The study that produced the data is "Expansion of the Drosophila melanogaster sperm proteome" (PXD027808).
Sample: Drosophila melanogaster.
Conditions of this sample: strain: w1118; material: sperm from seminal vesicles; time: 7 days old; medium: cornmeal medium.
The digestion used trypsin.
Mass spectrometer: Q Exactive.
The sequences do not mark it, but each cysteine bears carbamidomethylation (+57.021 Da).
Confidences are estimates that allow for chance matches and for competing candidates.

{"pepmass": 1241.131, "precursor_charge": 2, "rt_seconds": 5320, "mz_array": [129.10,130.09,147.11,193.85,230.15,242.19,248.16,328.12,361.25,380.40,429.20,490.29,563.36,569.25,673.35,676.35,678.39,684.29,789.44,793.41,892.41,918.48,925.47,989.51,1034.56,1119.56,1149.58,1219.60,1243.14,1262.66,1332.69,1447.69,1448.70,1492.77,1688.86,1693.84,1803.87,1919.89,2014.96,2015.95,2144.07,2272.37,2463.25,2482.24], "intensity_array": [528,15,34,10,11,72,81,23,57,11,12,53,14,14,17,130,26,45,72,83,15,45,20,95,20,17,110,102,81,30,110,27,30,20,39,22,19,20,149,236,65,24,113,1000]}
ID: [Gln->pyro-Glu]-QLLKPDDQLDLTEAELGEEITK
Certainty: firm
Calculated monoisotopic mass: 2480.2534 Da | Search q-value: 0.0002 | Source protein: Uncharacterized protein, isoform B (Dmel\CG9313, A0A0B4LG18) | Protein positions: 45-66 | Observed mass: 2480.247 Da
Fragment matches:
147.11 → y1
248.16 → y2
361.25 → y3
490.29 → y4
676.35 → y6
789.44 → y7
918.48 → y8
989.51 → y9
1219.60 → y11
1332.69 → y12
1688.86 → y15
1803.87 → y16
2015.95 → y18
2144.07 → y19
563.36 → b5
678.39 → b6
793.41 → b7
1034.56 → b9
1149.58 → b10
1262.66 → b11
1492.77 → b13
129.10 → y1-H2O
130.09 → y1-NH3
230.15 → y2-H2O
673.35 → b12-H2O(2+)
328.12 → int. PDD
429.20 → int. ELGE
569.25 → int. PDDQL
684.29 → int. PDDQLD